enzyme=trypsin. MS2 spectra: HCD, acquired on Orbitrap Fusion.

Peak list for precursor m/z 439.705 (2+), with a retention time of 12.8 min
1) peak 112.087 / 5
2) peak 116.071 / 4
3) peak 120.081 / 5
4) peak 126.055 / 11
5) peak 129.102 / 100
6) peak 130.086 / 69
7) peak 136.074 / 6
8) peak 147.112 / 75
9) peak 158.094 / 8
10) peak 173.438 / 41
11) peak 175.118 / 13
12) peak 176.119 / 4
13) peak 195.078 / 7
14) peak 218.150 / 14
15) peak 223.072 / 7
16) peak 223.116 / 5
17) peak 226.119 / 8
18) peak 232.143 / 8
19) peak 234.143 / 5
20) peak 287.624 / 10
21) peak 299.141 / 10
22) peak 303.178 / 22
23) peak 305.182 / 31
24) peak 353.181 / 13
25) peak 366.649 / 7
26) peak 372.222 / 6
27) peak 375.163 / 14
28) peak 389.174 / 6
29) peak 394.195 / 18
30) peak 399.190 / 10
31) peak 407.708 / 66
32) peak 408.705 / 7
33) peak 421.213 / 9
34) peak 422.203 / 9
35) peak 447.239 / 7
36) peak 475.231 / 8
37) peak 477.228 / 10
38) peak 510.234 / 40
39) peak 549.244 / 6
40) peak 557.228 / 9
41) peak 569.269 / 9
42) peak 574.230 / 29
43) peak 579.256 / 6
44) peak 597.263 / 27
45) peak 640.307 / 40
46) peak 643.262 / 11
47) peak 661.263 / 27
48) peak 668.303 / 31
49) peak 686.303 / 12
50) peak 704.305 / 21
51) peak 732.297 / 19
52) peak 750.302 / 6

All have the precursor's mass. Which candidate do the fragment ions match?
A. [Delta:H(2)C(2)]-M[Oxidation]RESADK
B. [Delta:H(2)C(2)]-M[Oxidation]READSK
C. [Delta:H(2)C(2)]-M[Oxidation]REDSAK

Best fit: C

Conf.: fairly high, 85%
Ions assigned: 112.087 -> immonium R-17 | 129.102 -> y1-18 | 130.086 -> y1-17 | 147.112 -> y1 | 218.150 -> y2 | 305.182 -> y3 | 353.181 -> y6^2 | 366.649 -> b6^2 | 407.708 -> precursor-64^2 | 510.234 -> b4-64 | 549.244 -> y5 | 574.230 -> b4 | 597.263 -> b5-64 | 661.263 -> b5 | 668.303 -> b6-64 | 704.305 -> a6 | 732.297 -> b6